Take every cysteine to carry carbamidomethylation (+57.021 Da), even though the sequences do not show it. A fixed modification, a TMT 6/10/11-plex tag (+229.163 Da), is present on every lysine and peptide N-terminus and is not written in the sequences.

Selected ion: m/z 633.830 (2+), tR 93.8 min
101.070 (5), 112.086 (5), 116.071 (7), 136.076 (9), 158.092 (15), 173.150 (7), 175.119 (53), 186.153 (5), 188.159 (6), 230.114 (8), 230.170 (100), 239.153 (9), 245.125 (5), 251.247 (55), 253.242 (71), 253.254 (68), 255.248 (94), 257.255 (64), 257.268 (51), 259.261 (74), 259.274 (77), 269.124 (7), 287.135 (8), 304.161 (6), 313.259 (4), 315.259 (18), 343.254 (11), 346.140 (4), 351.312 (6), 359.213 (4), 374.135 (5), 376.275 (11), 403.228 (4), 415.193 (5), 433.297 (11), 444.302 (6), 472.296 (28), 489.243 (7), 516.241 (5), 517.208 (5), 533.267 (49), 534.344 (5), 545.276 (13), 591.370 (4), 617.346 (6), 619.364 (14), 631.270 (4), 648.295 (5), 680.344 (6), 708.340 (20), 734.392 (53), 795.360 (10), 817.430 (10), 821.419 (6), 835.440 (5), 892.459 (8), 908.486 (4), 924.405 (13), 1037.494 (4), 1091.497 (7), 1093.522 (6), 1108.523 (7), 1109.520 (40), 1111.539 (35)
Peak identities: 101.070 is imm(Q), 112.086 is imm(R-NH3), 158.092 is y1-NH3, 175.119 is y1, 230.170 is whole tag, 287.135 is y2-NH3, 304.161 is y2, 315.259 is a1, 343.254 is b1, 415.193 is y3-NH3, 444.302 is a2, 472.296 is b2, 516.241 is y4-NH3, 533.267 is y4, 591.370 is a3, 619.364 is b3, 631.270 is y5-NH3, 648.295 is y5, 734.392 is b4, 795.360 is y6, 817.430 is b5-H2O, 835.440 is b5, 924.405 is y7
Call: IEFDTQER - 0.99
Mods: only the fixed ones; Elemental formula: C52[13C]4H88N13[15N]O19; Calculated mass: 1265.6455 Da; Share of listed intensity explained: 34%; Cleavages seen: 7 of 7; Protein: NADH dehydrogenase [ubiquinone] iron-sulfur protein 4, mitochondrial (MGAL_10B053330, A0A8B6BM85); Protein's organism: Mytilus galloprovincialis; Observed mass: 1265.645 Da

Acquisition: The sample was sourced from Mytilus galloprovincialis. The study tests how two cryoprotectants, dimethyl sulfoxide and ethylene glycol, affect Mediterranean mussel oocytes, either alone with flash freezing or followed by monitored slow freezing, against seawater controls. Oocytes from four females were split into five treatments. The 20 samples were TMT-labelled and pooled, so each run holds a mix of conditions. Experimental condition: material: oocytes; multiplexed conditions: seawater control, DMSO 1.5 M, ethylene glycol 1.5 M, each cryoprotectant with flash freezing or monitored slow freezing; fraction: 2. The digest was prepared with trypsin. What were the spectra measured on? LTQ Orbitrap Elite.